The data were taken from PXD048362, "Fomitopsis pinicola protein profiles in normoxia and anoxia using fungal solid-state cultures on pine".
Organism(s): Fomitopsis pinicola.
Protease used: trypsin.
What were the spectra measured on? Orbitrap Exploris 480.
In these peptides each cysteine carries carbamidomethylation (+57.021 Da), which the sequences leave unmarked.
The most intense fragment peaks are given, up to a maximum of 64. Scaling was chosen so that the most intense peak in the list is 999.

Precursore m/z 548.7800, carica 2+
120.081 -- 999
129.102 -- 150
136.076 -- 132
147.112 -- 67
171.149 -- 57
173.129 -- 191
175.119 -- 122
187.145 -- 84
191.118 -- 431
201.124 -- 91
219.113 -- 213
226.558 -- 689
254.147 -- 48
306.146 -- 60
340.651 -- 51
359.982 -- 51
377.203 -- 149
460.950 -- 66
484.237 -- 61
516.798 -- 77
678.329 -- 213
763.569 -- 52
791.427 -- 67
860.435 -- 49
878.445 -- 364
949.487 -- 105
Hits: {"FASIETATEK": "99%"}
Modifications: none; Chemical formula: C48H77N11O18; Monoisotopic mass: 1095.5448 Da; Mass error: +0.6 ppm; Explained intensity: 68%; Observed mass: 1095.545 Da; Residues whose order the peaks leave open: E5-A7, T8-E9
Marked peaks: F immonium (120.081) | y1-H2O+ (129.102) | y1+ (147.112) | internal-SI-CO (173.129) | a2+ (191.118) | internal-SI (201.124) | b2+ (219.113) | b3+ (306.146) | y3+ (377.203) | y6+ (678.329) | y7+ (791.427) | y8-H2O+ (860.435) | y8+ (878.445) | y9+ (949.487)